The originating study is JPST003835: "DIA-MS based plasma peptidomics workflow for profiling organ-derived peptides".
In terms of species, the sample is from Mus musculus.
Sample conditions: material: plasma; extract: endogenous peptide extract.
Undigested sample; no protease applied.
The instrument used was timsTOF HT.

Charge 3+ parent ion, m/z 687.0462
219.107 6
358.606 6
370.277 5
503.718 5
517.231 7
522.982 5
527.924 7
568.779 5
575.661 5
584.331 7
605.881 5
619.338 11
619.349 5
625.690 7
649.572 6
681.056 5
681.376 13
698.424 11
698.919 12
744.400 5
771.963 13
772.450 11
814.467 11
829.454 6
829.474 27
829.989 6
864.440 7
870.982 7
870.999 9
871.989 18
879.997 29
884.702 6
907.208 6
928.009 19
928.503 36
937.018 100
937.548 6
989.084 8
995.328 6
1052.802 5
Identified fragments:
- y12++, 698.424
- y13++ +F, 771.963
- y14++ +D, 829.474
- y15++ +T, 879.997
- y16++ +N, 937.018
- b5, 517.231
- y15-H2O++, 870.982
- y16-H2O++, 928.009
- y16-NH3++, 928.503
- precursor-NH3+++, 681.376
- y12++ iso1, 698.919
Best match: SVNTDFAFSLYKKLALKN
Certainty: 0.90
PTMs: none
Calculated monoisotopic mass: 2058.1150 Da
Precursor error: +0.9 ppm
Intensity explained: 58%
Cleavages seen: 5 of 17
Protein match: Serine protease inhibitor A3K (Serpina3k, P07759)